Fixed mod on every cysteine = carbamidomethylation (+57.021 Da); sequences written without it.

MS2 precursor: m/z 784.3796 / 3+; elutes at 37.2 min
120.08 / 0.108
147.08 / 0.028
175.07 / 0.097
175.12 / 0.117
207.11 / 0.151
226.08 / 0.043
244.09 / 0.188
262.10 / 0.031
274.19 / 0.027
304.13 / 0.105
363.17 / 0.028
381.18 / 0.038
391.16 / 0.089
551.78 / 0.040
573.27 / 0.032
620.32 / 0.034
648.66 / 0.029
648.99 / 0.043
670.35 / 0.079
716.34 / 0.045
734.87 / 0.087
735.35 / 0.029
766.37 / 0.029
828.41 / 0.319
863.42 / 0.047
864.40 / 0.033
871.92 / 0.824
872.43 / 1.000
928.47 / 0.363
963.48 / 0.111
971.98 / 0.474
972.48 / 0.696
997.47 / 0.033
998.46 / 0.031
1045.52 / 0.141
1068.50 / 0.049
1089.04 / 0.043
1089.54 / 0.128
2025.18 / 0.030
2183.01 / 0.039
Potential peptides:
  SSSFSLSSTEVHMVRPGYSHR, firm, 99%
Modifications: none; Chemical formula: C100H155N31O33S; Calculated monoisotopic mass: 2350.1124 Da; Intensity explained: 82%; Protein: Protein associated with UVRAG as autophagy enhancer (RUBCNL, Q9H714); Protein positions: 124-144; Precursor neutral mass: 2350.117 Da; Residues the ladder does not order: S8-V11, M13-R15, P16-H20
Fragment matches: 120.08 (imm F), 147.08 (a2), 175.07 (b2), 175.12 (y1), 244.09 (b3-18), 262.10 (b3), 391.16 (b4-18), 551.78 (y9^2+), 620.32 (y10^2+), 716.34 (y6), 828.41 (y14^2+), 863.42 (y15-17^2+), 871.92 (y15^2+), 872.43 (y15^2+ isotope), 928.47 (y16^2+), 963.48 (y17-17^2+), 971.98 (y17^2+), 972.48 (y17^2+ isotope), 1045.52 (y18^2+), 1089.04 (y19^2+)

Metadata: Organism: Homo sapiens. For digestion, trypsin was used. Fragmentation: HCD.